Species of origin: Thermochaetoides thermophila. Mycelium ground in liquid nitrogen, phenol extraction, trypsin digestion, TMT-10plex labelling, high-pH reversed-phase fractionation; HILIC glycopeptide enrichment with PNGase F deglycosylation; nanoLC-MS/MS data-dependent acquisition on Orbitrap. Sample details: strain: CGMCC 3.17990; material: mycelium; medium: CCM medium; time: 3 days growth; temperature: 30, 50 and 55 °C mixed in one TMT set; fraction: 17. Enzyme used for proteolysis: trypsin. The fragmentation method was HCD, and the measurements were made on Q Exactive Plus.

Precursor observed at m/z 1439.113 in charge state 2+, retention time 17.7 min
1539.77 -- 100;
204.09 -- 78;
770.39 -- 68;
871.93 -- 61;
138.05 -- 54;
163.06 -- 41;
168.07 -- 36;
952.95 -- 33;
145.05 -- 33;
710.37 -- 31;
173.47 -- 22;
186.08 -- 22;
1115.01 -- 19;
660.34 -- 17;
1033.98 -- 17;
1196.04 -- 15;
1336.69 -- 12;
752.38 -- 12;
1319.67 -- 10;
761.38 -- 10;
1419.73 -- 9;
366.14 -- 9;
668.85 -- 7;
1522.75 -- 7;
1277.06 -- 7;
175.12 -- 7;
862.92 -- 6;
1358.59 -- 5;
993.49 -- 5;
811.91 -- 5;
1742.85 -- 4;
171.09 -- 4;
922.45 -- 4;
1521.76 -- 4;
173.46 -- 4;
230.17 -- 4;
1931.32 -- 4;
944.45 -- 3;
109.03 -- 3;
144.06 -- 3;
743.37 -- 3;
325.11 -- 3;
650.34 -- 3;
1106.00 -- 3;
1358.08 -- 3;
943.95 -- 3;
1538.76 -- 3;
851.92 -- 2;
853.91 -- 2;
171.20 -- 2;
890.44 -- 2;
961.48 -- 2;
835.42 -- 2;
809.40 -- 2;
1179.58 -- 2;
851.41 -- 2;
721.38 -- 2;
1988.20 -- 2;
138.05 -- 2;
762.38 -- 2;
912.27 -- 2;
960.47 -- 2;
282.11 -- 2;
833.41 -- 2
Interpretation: [TMT6plex]-N[Glycan:HexNAc2Hex7]ASNAAFAWR
Confidence: 0.90
Modified residues: a TMT 6/10/11-plex tag on the N-terminus and an N-glycan of composition HexNAc2Hex7 on N1
Formula: C115[13C]4H186N19[15N]O61
Theoretical neutral mass: 2876.2172 Da
Share of listed intensity explained: 65%
Cleavages seen: 6 of 9
From protein: Putative FAD binding protein (CTHT_0046740, G0S9Q6)
Protein positions: 415-424
Taxon: Chaetomium thermophilum
Ions assigned:
y1+ 175.12
y5+ 650.34
y6+ 721.38
y7+ 835.42
y8+ 922.45
y9+ 993.49
HexNAc fragment oxonium 138.05
HexNAc fragment oxonium 144.06
HexNAc-2H2O oxonium 168.07
HexNAc-H2O oxonium 186.08
HexNAc oxonium 204.09
HexHexNAc oxonium 366.14
Y0++ 668.85
Y1++ 770.39
Y2++ 871.93
Y3++ 952.95
Y4++ 1033.98
Y5++ 1115.01
Y0+ 1336.69
Y1+ 1539.77
Y2+ 1742.85
intact tag 230.17